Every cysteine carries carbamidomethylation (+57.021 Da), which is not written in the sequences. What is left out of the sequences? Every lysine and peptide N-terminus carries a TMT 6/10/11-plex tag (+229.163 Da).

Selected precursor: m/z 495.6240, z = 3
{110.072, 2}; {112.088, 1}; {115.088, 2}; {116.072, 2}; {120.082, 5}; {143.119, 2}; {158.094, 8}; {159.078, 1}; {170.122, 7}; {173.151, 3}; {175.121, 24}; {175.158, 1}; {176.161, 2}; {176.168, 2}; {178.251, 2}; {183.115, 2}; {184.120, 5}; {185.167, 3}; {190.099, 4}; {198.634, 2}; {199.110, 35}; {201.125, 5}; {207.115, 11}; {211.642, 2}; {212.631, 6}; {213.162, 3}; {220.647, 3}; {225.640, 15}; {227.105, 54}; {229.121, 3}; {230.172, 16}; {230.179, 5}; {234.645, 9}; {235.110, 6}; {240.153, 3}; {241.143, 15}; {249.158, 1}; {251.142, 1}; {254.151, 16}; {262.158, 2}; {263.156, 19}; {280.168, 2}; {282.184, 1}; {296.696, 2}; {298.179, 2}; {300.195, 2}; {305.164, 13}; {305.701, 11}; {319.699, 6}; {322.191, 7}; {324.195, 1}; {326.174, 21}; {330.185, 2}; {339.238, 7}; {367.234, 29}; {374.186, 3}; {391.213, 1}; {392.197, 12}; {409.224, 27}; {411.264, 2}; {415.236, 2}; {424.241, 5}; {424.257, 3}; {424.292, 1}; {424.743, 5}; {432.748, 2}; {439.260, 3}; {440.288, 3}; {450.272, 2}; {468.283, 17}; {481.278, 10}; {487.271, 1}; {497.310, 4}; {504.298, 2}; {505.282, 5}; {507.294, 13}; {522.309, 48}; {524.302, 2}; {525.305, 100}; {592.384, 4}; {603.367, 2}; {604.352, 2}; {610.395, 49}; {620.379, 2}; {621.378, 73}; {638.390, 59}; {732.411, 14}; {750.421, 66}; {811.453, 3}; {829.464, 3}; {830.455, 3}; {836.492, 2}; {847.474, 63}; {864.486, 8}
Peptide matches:
1) HTGLPEVLSFR (confidence 0.99)
Modifications: only the fixed ones
Elemental formula: C65[13C]4H110N17[15N]O18
Theoretical neutral mass: 1483.8350 Da
Mass error: +10.2 ppm
Matched intensity: 89%
Bond coverage: 10 of 10
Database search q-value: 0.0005
Neutral mass: 1483.850 Da
Order taken from the database: none
Marked peaks: 110.072 [immonium H], 112.088 [immonium R-NH3], 120.082 [immonium F], 158.094 [y1-NH3], 159.078 [internal-TG], 175.121 [y1], 183.115 [internal-LS-H2O], 184.120 [b1(2+)], 185.167 [internal-VL-CO], 199.110 [internal-PE-CO], 201.125 [internal-LS], 207.115 [internal-SF-CO], 213.162 [internal-VL], 225.640 [b2-H2O(2+)], 227.105 [internal-PE], 229.121 [internal-EV], 230.172 [cleaved tag], 234.645 [b2(2+)], 235.110 [internal-SF], 254.151 [b3-H2O(2+)], 263.156 [b3(2+)], 282.184 [internal-VLS-H2O], 300.195 [internal-VLS], 305.164 [y2-NH3], 319.699 [b4(2+)], 322.191 [y2], 326.174 [internal-PEV], 339.238 [a1], 367.234 [b1], 391.213 [y3-H2O], 392.197 [y3-NH3], 409.224 [y3], 415.236 [y7-H2O(2+)], 424.241 [y7(2+)], 424.743 [y7(2+) 13C], 432.748 [b6(2+)], 439.260 [internal-LPEV], 440.288 [a2], 450.272 [b2-H2O], 468.283 [b2], 497.310 [a3], 504.298 [y4-H2O], 505.282 [y4-NH3], 507.294 [b3-H2O], 522.309 [y4], 525.305 [b3], 603.367 [y5-H2O], 604.352 [y5-NH3], 610.395 [a4], 620.379 [b4-H2O], 621.378 [y5], 638.390 [b4], 732.411 [y6-H2O], 750.421 [y6], 829.464 [y7-H2O], 830.455 [y7-NH3], 836.492 [a6], 847.474 [y7], 864.486 [b6]

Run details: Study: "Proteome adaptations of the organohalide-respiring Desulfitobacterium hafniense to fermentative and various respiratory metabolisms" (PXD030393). The biological material was derived from Desulfitobacterium hafniense DCB-2. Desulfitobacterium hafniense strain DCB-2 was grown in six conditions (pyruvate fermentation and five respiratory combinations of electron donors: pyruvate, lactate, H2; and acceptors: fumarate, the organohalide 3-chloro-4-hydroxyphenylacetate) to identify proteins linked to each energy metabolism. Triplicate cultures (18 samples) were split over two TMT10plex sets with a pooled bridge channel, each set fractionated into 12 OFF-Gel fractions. Sample conditions: strain: DCB-2; material: cells; extract: OFF-Gel peptide fraction; fraction: 09. Proteins were digested with trypsin. Peptides were fragmented with HCD and the spectra were recorded on Orbitrap Fusion Lumos.